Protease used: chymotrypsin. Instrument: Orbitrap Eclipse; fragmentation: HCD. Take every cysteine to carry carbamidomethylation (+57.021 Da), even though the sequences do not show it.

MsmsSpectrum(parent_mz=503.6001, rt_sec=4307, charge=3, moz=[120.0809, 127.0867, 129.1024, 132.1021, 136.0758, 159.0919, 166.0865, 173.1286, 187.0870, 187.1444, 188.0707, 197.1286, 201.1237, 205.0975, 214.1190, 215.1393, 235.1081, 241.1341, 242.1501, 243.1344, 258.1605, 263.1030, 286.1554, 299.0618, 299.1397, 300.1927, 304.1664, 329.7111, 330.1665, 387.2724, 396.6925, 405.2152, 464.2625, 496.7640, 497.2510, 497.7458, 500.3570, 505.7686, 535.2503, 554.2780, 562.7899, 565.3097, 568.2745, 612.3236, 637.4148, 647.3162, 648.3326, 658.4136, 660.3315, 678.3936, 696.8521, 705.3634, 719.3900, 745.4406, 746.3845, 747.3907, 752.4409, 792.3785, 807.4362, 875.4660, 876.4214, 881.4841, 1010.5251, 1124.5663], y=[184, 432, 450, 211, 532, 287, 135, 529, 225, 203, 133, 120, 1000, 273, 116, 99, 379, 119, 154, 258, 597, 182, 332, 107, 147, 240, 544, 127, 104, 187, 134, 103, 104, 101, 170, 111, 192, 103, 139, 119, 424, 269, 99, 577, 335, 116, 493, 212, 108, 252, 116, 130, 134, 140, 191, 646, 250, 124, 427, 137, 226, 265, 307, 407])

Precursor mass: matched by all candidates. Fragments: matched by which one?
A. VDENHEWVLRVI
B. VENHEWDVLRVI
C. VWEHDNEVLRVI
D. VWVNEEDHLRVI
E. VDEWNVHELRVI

VWVNEEDHLRVI (D). Ion types: b and y; matched: 4 for A, 4 for B, 6 for C, 13 for D and 4 for E.

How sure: confident, 99%
Peak assignments: 258.1605: a2, 612.3236: y10++, 562.7899: y9++, 1124.5663: y9, 637.4148: y5, 286.1554: b2, 1010.5251: y8, 159.0919: W immonium, 881.4841: y7, 752.4409: y6, 132.1021: y1, 500.3570: y4, 387.2724: y3, 497.2510: y8-NH3++, 705.3634: y11++, 554.2780: y9-NH3++, 696.8521: y11-NH3++, 505.7686: y8++, 496.7640: y8-H2O++